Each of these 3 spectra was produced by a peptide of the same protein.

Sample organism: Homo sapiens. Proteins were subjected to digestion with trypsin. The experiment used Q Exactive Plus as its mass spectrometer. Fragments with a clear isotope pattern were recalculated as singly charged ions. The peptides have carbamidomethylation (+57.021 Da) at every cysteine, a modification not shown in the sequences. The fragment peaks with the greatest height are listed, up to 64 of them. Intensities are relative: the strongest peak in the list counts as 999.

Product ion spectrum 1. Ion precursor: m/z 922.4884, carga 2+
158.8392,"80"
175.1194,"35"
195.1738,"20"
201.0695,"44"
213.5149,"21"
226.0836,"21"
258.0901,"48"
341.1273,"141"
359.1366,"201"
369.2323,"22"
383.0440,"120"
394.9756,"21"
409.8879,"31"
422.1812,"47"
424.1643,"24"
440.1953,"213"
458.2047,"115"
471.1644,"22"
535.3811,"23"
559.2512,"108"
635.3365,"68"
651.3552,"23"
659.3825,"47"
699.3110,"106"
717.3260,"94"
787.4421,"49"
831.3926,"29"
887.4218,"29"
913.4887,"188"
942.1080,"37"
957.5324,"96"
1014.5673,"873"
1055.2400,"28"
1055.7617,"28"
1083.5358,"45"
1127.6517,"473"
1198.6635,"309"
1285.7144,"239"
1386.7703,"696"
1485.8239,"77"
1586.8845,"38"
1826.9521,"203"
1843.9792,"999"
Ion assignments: y1 (175.1194), y6 (659.3825), y7 (787.4421), y9 (957.5324), y10 (1014.5673), y11 (1127.6517), y13 (1285.7144), y14 (1386.7703), y15 (1485.8239), y16 (1586.8845), b2 (258.0901), b3 (359.1366), b4 (458.2047), b5 (559.2512), b7 (717.3260), b9 (887.4218), b3-H2O (341.1273), b4-H2O (440.1953), b7-H2O (699.3110), precursor-H2O 2+ (913.4887)
Assignment: CPTVTSAIGGLQLNSGIR
Assignment confidence: 99%

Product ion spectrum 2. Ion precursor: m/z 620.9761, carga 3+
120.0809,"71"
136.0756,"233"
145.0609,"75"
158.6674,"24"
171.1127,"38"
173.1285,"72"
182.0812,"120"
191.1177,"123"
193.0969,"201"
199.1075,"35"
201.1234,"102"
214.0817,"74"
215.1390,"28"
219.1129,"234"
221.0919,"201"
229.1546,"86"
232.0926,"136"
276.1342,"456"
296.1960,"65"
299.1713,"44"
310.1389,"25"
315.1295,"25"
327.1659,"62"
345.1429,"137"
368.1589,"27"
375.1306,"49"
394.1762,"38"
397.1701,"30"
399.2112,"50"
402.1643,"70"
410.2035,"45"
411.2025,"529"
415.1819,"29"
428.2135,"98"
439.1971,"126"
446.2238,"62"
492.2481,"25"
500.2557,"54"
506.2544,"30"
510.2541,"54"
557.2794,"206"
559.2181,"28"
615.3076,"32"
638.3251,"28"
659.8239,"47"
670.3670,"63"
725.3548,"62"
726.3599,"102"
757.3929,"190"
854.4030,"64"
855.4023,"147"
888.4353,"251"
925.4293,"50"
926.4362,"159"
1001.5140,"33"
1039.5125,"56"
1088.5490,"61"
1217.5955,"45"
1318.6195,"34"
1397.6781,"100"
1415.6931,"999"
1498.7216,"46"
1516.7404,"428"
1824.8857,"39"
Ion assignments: y3 (399.2112), y4 (500.2557), y5 (557.2794), y6 (670.3670), y7 (757.3929), y8 (888.4353), y9 (1001.5140), y10 (1088.5490), y11 (1217.5955), y12 2+ (659.8239), y13 (1415.6931), y14 (1516.7404), b2 (145.0609), b3 (232.0926), b5 (446.2238), y13-H2O (1397.6781), y14-H2O (1498.7216), b3-H2O (214.0817), b4-H2O (327.1659), b5-H2O (428.2135), int(LG) (171.1127), int(SL-CO) (173.1285), int(TP) (199.1075), int(SL) (201.1234), int(LT) (215.1390), int(PTES) (415.1819)
Assignment: SGSLTPTESIMSLGTHSR
Assignment confidence: 99%

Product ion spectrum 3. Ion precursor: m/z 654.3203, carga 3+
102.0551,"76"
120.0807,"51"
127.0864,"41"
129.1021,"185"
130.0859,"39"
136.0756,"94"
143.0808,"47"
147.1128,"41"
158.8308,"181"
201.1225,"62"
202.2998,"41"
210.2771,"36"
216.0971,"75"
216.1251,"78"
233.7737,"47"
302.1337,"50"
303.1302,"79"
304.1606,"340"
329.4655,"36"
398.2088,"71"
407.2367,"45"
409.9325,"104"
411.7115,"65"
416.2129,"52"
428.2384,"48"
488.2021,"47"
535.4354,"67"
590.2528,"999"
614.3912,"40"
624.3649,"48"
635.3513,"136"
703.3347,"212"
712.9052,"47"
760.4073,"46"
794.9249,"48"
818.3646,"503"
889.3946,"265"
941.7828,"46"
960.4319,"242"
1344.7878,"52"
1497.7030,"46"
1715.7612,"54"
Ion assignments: y2 (304.1606), y5 (590.2528), y6 (703.3347), y7 (818.3646), y8 (889.3946), y9 (960.4319), b2 (216.0971), b3 (303.1302), b4 (416.2129), b4-H2O (398.2088), b6-H2O (624.3649), int(AA) (143.0808), int(SI) (201.1225), int(TEA) (302.1337), E immonium (102.0551)
Assignment: TNSIILETEAADLGNDER
Assignment confidence: 99%

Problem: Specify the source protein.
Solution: Trafficking kinesin-binding protein 1 (TRAK1, Q9UPV9).

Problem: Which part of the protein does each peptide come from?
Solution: TNSIILETEAADLGNDER (463-480), SGSLTPTESIMSLGTHSR (535-552), CPTVTSAIGGLQLNSGIR (898-915).

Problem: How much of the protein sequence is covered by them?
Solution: Covered residues: 54/953 (6%).